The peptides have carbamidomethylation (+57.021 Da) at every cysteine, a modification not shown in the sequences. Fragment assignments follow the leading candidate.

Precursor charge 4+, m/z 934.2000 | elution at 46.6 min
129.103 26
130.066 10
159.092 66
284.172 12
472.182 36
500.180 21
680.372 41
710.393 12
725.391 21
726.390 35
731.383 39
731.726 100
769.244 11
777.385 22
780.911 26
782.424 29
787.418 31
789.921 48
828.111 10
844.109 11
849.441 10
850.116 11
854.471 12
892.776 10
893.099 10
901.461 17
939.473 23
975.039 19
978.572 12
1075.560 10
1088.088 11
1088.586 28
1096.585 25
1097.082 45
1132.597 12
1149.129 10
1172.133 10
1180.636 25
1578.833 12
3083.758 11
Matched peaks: 284.172 (y2 +HK) | 680.372 (y6) | 978.572 (y9 +GLK) | 1578.833 (y14) | 789.921 (y14++) | 1088.586 (y19++) | 844.109 (y22+++ +WPA) | 901.461 (y24+++ +GD) | 129.103 (y1-H2O) | 780.911 (y14-H2O++) | 500.180 (b4-NH3) | 159.092 (W immonium)
Putative peptide: QSDWN[Deamidated]GDLDGDWPAPMLQKPPYQDGLKPEGIHK
Chance of being right: 45%
Also possible: Q[Deamidated]SDWNGDLDGDWPAPMLQKPPYQDGLKPEGIHK - 5%
The doubt is over which residue is modified.
Observed mass: 3732.771 Da

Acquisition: Organism of origin: Homo sapiens. The protease here was trypsin. Which fragmentation method? HCD.